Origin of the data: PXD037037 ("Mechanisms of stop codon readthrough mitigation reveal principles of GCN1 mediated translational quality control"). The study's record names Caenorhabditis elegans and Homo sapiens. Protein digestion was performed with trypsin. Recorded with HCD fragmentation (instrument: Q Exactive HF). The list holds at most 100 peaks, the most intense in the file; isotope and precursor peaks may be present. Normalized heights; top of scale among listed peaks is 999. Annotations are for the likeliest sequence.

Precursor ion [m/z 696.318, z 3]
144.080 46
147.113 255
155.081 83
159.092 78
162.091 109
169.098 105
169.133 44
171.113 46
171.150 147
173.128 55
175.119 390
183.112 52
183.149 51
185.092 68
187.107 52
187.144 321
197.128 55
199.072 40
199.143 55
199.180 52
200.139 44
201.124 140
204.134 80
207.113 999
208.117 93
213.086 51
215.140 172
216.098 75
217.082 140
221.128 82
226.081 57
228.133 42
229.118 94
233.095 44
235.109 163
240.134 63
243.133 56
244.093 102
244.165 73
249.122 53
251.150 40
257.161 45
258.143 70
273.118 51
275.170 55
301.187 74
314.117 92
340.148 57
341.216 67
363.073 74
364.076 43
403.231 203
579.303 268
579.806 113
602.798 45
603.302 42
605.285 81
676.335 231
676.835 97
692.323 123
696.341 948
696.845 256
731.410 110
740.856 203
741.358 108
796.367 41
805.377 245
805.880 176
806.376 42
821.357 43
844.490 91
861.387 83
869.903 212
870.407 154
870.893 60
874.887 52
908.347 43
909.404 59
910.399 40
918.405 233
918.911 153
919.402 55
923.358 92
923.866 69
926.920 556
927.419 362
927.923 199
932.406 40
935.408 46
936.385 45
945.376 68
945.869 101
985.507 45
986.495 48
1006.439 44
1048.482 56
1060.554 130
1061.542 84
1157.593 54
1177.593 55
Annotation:
m/z 175.119: y1
m/z 403.231: y3
m/z 605.285: y5
m/z 692.323: y6
m/z 821.357: y7
m/z 935.408: y8
m/z 1048.482: y9
m/z 602.798: y10 2+
m/z 676.335: y11 2+
m/z 740.856: y12 2+
m/z 805.377: y13 2+
m/z 869.903: y14 2+
m/z 926.920: y15 2+
m/z 235.109: b2
m/z 273.118: y2-NH3
m/z 796.367: y13-H2O 2+
m/z 861.387: y14-NH3 2+
m/z 918.405: y15-NH3 2+
m/z 207.113: a2
m/z 199.072: internal-ES-H2O
m/z 200.139: internal-LN-CO
m/z 201.124: internal-DI-CO
m/z 216.098: internal-NE-CO
m/z 217.082: internal-ES
m/z 226.081: internal-NE-H2O
m/z 228.133: internal-LN
m/z 229.118: internal-DI
m/z 244.093: internal-NE
m/z 208.117: a2 isotope
m/z 603.302: y10 2+ isotope
m/z 676.835: y11 2+ isotope
m/z 741.358: y12 2+ isotope
m/z 805.880: y13 2+ isotope
m/z 806.376: y13 2+ 2nd isotope
m/z 870.407: y14 2+ isotope
m/z 918.911: y15-NH3 2+ isotope
m/z 927.419: y15 2+ isotope
m/z 927.923: y15 2+ 2nd isotope
Best hit: SFNEEEFRLNESSDIDR
Conf.: confident
Other contenders: none
Mods: none | Formula: C87H131N25O35 | Share of listed intensity explained: 51% | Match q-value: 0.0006 | Source protein: KH domain-containing protein akap-1 (akap-1, Q09285) | Taxon: Caenorhabditis elegans | Neutral mass: 2085.932 Da